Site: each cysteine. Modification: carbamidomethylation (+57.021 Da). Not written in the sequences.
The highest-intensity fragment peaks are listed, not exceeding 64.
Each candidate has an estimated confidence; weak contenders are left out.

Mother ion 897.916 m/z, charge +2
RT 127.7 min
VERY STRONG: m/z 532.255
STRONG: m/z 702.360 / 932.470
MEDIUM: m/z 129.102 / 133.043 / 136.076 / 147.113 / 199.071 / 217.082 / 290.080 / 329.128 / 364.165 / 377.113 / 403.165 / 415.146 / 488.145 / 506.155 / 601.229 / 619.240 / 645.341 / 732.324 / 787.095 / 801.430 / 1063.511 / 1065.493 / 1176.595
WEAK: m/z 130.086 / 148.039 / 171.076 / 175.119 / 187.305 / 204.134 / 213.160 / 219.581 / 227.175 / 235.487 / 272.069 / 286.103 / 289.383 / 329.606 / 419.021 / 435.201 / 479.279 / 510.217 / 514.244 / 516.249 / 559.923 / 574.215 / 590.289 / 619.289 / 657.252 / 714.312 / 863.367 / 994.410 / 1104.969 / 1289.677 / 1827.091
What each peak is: 129.10 is y1-18 | 130.09 is y1-17 | 133.04 is imm(C(cam)) | 147.11 is y1 | 199.07 is b2-18 | 204.13 is y2 | 217.08 is b2 | 227.18 is internal IL | 272.07 is internal EC-18 | 290.08 is internal EC | 329.13 is internal PAC | 364.17 is y3 | 377.11 is b3 | 403.17 is internal CEI | 435.20 is y4 | 488.15 is b4-18 | 506.16 is b4 | 516.25 is internal CEIL | 532.26 is y5 | 601.23 is b5-18 | 619.24 is b5 | 645.34 is y6 | 702.36 is y7 | 714.31 is b6-18 | 732.32 is b6 | 801.43 is y8 | 863.37 is b7 | 932.47 is y9 | 994.41 is b8 | 1063.51 is y10 | 1176.60 is y11 | 1289.68 is y12
Sequence: SECEILMMVGLPACGK (confidence 99%)
Share of listed intensity explained: 79%; Bonds covered: 14 of 15; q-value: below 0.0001; Protein: Heterogeneous nuclear ribonucleoprotein U-like 1 (hnrnpul1, A0A8P4KHD6); Position in protein: 473-488; Order not shown by the fragments: S1-E2

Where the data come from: organism=Dicentrarchus labrax. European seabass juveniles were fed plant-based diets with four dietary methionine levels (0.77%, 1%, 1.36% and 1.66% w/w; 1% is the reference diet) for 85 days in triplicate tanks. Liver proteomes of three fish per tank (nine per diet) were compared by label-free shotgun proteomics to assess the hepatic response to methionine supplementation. The sample: material: liver; time: 85 days of feeding. The digesting enzyme was trypsin. Note that the instrument was Q Exactive.